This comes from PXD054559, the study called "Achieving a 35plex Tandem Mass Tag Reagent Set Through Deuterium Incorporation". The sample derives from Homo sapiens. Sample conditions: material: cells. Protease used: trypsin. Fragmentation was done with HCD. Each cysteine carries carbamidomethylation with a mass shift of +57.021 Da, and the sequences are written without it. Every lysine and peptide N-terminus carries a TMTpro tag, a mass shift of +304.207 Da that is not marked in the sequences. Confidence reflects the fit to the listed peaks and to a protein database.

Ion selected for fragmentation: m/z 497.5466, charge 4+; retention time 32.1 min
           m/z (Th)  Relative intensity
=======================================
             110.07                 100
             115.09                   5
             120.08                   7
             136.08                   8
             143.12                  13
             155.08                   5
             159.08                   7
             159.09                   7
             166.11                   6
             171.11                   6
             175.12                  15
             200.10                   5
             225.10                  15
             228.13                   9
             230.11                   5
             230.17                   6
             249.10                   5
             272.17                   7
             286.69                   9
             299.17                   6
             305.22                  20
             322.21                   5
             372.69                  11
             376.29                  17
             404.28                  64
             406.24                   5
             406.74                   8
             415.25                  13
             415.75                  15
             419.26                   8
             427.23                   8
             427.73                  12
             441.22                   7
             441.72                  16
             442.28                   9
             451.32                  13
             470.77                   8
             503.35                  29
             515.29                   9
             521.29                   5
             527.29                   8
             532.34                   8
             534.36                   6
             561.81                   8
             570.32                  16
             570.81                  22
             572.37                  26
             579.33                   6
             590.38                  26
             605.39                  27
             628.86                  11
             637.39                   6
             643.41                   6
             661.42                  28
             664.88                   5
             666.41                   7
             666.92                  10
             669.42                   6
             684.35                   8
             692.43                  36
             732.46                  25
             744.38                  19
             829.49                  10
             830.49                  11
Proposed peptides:
- VVSAAVQAQHSAT[Dehydrated]K (probable)
Calculated monoisotopic mass: 1986.1508 Da | Mass error: +3.3 ppm | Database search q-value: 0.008 | Protein: Rab3 GTPase-activating protein non-catalytic subunit (RAB3GAP2, Q9H2M9)
Matched peaks:
451.32,y1 +K
534.36,y2 +T[Dehydrated]
605.39,y3 +A
692.43,y4 +S
829.49,y5 +H
415.25,y5++
404.28,b1 +V
503.35,b2 +V
590.38,b3 +S
661.42,b4 +A
732.46,b5 +A
406.24,y5-H2O++
470.77,y6-NH3++
570.32,y8-NH3++
572.37,b3-H2O
643.41,b4-H2O
376.29,a1
143.12,int AV-CO
155.08,int AT[Dehydrated]
159.08,int SA
171.11,int AV
200.10,int QA
225.10,int HS
228.13,int VQ
230.11,int SAA
299.17,int AVQ
427.23,int VQAQ
110.07,Imm-H
305.22,tag ion
570.81,y8-NH3++ isotope